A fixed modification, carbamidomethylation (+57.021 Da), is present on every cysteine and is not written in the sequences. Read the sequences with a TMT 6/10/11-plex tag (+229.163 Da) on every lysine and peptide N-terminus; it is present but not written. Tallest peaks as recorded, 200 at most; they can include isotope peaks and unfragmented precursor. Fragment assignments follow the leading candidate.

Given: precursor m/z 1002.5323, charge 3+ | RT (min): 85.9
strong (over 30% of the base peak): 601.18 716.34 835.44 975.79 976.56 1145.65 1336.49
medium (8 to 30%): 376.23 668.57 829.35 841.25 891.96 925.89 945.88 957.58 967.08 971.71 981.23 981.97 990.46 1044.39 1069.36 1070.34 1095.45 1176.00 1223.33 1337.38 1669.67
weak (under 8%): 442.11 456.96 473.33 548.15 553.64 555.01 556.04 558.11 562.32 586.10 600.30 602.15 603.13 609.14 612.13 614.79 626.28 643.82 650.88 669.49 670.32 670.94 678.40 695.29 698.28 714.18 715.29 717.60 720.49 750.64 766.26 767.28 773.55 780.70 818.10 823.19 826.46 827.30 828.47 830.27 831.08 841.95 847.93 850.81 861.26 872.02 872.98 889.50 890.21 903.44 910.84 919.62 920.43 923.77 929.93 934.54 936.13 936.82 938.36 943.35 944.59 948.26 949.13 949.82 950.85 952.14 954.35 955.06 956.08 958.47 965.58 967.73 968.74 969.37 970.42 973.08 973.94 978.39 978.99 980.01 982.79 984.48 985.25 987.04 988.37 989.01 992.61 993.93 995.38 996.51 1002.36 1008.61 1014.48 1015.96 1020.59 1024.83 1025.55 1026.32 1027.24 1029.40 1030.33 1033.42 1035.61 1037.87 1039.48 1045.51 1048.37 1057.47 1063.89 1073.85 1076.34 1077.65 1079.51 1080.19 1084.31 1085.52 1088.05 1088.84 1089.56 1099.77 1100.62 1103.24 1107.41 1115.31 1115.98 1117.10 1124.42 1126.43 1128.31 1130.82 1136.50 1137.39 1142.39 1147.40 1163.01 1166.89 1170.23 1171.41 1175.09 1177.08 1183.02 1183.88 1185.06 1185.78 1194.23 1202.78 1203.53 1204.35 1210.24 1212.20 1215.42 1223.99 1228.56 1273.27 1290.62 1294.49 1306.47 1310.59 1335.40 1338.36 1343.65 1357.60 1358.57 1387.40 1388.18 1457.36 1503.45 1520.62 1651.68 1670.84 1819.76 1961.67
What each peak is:
376.23 y1
601.18 y3
716.34 y4
829.35 y5
957.58 y6
1044.39 y7
1228.56 y9
1357.60 y10
1669.67 y13
835.44 y13^2+
891.96 y14^2+
956.08 y15^2+
1029.40 y16^2+
586.10 b3
861.26 b6
948.26 b7
1095.45 b8
1223.33 b9
1336.49 b10
945.88 b15^2+
981.23 b16^2+
1145.65 b19^2+
698.28 y4-H2O
602.15 y3 M+1
830.27 y5 M+1
949.13 b7 M+1
958.47 y6 M+1
1045.51 y7 M+1
1337.38 b10 M+1
1358.57 y10 M+1
1670.84 y13 M+1
Ranked matches:
1) NLESSTSFQIPSQELASQIDPQK, confident
Elemental formula: C125[13C]8H215N31[15N]2O45; Precursor error: -0.3 ppm; From protein: Zinc finger protein 281 (Znf281, Q99LI5); Organism: Mus musculus; Precursor neutral mass: 3004.575 Da

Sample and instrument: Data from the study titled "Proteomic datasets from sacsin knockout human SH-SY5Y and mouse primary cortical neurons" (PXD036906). Material from Mus musculus was analysed. Enzyme: trypsin. Fragmentation used: CID. Fragment tolerance: 0.5 m/z.